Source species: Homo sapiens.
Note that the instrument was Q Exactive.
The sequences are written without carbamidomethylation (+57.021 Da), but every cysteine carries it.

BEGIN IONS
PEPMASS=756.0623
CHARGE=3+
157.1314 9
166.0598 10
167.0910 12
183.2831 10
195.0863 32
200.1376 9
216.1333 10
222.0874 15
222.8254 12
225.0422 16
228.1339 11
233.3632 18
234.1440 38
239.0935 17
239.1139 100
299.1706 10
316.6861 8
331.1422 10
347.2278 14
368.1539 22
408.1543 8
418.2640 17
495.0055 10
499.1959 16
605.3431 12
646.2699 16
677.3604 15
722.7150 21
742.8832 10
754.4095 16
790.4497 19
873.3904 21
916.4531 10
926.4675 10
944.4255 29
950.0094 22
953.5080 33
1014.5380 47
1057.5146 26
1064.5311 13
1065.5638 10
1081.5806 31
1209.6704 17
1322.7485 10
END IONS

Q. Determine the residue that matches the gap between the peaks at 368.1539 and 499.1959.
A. Delta = 131.0420; match: methionine (M) (residue mass 131.0405).

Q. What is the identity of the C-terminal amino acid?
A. K, that is, lysine.

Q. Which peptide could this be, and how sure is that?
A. THEMFINAIKQYLCVALSK [high]

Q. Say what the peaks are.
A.
234.14 y_2
347.23 y_3
418.26 y_4
677.36 y_6
790.45 y_7
953.51 y_8
1081.58 y_9
1209.67 y_10
605.34 y_10 2+
1322.75 y_11
754.41 y_13 2+
950.01 y_16 2+
1014.54 y_17 2+
239.11 b_2
368.15 b_3
499.20 b_4
646.27 b_5
873.39 b_7
944.43 b_8
1057.51 b_9
216.13 y_2-H2O
1064.53 y_9-NH3
916.45 b_15-NH3 2+
200.14 int(IN-CO)
228.13 int(IN)
299.17 int(INA)
331.14 int(CVA)
408.15 int(EMF)

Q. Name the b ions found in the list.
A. b2, b3, b4, b5, b7, b8 and b9.

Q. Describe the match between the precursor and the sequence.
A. From the calculated m/z, 756.0623, an error of 0.0 ppm follows.

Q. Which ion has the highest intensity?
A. The ion b_2 accounts for m/z 239.1139: the first 2 residues (TH), charge 1+.

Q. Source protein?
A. Brefeldin A-inhibited guanine nucleotide-exchange protein 2 (ARFGEF2, Q9Y6D5), residues 424 to 442.